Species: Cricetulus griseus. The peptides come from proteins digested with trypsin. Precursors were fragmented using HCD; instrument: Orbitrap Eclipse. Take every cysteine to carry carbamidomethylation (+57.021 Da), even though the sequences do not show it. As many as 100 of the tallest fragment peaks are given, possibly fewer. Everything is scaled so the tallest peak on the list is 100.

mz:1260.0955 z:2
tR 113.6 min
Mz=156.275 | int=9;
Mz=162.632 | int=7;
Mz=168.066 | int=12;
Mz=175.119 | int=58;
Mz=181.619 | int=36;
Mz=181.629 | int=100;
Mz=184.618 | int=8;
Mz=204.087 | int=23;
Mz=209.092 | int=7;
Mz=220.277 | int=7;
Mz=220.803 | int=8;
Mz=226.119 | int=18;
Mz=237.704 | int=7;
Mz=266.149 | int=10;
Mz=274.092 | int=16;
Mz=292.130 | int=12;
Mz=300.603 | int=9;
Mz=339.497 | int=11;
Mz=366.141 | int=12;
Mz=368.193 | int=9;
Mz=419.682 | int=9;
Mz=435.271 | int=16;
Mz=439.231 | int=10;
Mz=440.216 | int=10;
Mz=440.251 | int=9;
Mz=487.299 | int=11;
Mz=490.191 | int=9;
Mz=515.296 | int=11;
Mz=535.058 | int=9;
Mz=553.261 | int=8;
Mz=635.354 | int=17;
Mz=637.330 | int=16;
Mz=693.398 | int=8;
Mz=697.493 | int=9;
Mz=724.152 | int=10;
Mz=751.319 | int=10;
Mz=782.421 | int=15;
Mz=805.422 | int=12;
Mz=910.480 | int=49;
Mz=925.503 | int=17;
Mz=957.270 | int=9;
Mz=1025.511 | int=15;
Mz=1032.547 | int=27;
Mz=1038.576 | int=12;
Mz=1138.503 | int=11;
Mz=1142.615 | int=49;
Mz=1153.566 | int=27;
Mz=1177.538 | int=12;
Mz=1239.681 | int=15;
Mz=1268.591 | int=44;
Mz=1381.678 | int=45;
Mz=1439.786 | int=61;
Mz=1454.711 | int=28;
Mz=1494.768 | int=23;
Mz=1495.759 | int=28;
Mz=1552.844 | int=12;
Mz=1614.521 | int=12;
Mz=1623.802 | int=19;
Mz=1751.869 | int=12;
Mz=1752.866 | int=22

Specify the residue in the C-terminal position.
Residue: arginine (R).

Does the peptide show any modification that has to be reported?
No, there is none to report.

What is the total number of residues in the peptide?
It contains 22 residues.

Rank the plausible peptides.
ISEMGSYQELLDQDGAFAEFLR, firm, 99%

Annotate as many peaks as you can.
175.119 is y1 | 435.271 is y3 | 635.354 is y5 | 782.421 is y6 | 910.480 is y8 | 1025.511 is y9 | 1138.503 is b10 | 1153.566 is y10 | 1268.591 is y11 | 1381.678 is y12 | 1494.768 is y13 | 1495.759 is y13+i | 1623.802 is y14 | 1751.869 is y15 | 1752.866 is y15+i

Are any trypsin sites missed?
It has none.

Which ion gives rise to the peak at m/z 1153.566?
The identity of the m/z 1153.566 peak is y10: the last 10 residues (QDGAFAEFLR), charge 1+.

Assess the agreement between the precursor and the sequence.
Using the theoretical m/z of 1260.0916, one obtains an error of +3.1 ppm.